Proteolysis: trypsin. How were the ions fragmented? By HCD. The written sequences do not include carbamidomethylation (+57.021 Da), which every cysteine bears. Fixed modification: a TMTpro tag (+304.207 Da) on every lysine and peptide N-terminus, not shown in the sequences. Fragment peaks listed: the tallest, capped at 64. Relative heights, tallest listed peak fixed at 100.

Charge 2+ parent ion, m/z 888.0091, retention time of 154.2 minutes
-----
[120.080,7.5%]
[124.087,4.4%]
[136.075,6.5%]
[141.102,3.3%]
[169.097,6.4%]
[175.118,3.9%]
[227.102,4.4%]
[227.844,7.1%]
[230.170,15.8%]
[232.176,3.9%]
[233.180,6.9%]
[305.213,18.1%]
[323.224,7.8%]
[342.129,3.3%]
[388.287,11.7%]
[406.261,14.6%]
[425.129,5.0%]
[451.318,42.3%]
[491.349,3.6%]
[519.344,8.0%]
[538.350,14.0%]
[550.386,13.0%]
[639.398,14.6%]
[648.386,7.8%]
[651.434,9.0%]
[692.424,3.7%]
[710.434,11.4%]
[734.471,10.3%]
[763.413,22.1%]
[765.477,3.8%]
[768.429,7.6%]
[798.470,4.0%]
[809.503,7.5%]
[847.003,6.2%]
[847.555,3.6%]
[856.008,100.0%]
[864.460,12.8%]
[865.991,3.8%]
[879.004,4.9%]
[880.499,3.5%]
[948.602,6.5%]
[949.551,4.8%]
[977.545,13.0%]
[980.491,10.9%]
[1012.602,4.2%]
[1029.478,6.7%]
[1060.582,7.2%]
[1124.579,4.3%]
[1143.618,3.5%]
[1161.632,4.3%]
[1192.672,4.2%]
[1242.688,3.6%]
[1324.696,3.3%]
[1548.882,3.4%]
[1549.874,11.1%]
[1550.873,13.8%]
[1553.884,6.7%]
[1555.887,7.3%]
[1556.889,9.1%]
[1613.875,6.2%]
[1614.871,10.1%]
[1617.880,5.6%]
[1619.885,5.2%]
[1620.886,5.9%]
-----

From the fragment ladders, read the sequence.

Precursor m/z = 888.0091, charge = 2+, neutral mass = 1774.004 Da.

For the y series, read from the C-terminus and start from water plus a proton (19.018):
y1 451.318: +432.300 = K(+304.21)
y2 550.386: +99.068 = V
y3 651.434: +101.048 = T
y4 798.470: +147.036 = M(+15.99)
y6 1012.602: +214.132 = a gap, perhaps L/I + T
Spacing between the final y ion and MH+: 762.41 = a gap (residues unknown)

b ions in order from the N-terminus, measured from a proton (1.007):
b1 406.261: +405.254 = T with the terminal +304.21
b2 519.344: +113.083 = L/I
b3 648.386: +129.042 = E
b4 763.413: +115.027 = D
b5 864.460: +101.047 = T
b6 977.545: +113.085 = L/I
b7 1124.579: +147.034 = M(+15.99)
b9 1324.696: +200.117 = a gap, perhaps L/I + S, or T + V
From the last b ion up to MH+ less water: 432.30 = K(+304.21)

Record: peptide TIEDTLM[Oxidation]TVK, matched; mass 1774.004 Da, calculated. These steps cannot tell L from I.

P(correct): 0.99
Fragment assignments: 305.21: cleaved tag | 406.26: b(1) | 451.32: y(1) | 491.35: a(2) | 519.34: b(2) | 550.39: y(2) | 648.39: b(3) | 651.43: y(3) | 734.47: y(4)-CH4SO | 763.41: b(4) | 798.47: y(4) | 847.56: y(5)-CH4SO | 856.01: precursor-CH4SO^2+ | 864.46: b(5) | 879.00: precursor-H2O^2+ | 948.60: y(6)-CH4SO | 949.55: a(6) | 977.55: b(6) | 1012.60: y(6) | 1060.58: b(7)-CH4SO | 1124.58: b(7) | 1161.63: b(8)-CH4SO | 1192.67: y(8)-CH4SO | 1324.70: b(9)